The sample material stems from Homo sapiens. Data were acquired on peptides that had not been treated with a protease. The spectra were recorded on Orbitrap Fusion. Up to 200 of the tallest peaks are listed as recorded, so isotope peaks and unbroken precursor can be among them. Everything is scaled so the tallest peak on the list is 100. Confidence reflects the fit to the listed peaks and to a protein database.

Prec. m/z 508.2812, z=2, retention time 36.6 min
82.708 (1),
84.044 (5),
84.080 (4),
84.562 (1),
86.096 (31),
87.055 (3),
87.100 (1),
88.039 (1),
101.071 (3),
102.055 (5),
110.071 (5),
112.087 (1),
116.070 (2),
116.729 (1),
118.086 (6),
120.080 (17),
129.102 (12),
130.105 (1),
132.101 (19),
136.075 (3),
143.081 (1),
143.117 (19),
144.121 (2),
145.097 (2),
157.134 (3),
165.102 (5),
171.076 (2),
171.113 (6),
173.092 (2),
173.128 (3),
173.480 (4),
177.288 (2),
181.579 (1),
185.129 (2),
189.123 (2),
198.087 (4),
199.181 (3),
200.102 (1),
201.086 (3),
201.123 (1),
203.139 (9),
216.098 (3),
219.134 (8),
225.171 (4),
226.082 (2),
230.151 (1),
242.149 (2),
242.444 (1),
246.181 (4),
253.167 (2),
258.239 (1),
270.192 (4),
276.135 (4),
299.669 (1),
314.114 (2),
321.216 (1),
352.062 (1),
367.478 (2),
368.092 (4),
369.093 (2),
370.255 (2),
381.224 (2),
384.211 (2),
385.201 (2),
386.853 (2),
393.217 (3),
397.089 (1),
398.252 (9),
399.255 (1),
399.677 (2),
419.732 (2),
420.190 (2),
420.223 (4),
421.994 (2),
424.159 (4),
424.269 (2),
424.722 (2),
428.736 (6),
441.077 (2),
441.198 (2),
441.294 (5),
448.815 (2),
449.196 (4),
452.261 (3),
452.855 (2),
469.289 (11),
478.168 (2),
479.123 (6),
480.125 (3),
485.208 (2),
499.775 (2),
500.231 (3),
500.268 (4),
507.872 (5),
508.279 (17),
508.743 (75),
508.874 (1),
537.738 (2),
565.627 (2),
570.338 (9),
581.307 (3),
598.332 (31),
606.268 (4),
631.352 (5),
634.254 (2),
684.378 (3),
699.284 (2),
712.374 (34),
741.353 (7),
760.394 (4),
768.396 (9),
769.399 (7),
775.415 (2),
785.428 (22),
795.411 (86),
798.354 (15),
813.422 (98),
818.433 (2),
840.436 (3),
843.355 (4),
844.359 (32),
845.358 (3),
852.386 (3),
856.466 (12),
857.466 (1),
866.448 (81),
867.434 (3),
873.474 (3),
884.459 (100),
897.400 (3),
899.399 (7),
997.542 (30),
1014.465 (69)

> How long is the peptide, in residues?
It has 9 residues.

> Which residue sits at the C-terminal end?
Residue: leucine or isoleucine (L/I).

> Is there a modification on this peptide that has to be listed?
None.

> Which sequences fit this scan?
RLQAENTAL, 99%

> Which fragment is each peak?
84.04 Imm-E-H2O, 86.10 Imm-L/I, 87.06 Imm-N, 87.10 Imm-L/I isotope, 101.07 Imm-Q, 102.06 Imm-E, 112.09 Imm-R-NH3, 132.10 y1, 145.10 internal TA-CO, 173.09 internal TA, 185.13 y2-H2O, 198.09 internal NT-H2O, 200.10 internal QA, 201.09 internal AE, 203.14 y2, 216.10 internal NT, 242.15 internal LQ, 253.17 b2-NH3, 270.19 b2, 299.67 b5 2+, 370.26 a3, 381.22 b3-NH3, 398.25 b3, 399.26 b3 isotope, 441.29 a4, 452.26 b4-NH3, 469.29 b4, 508.28 parent 2+, 570.34 a5, 581.31 b5-NH3, 598.33 b5, 684.38 a6, 712.37 b6, 785.43 a7, 795.41 b7-H2O, 813.42 b7, 856.47 a8, 857.47 a8 isotope, 866.45 b8-H2O, 867.43 b8-NH3, 884.46 b8
Apparently also in the isolation window: FQDNHGVTV (2+, m/z 508.74): 118.09 y1, 219.13 y2, 276.14 b2, 699.28 b6, 741.35 y7, 798.35 b7, 899.40 b8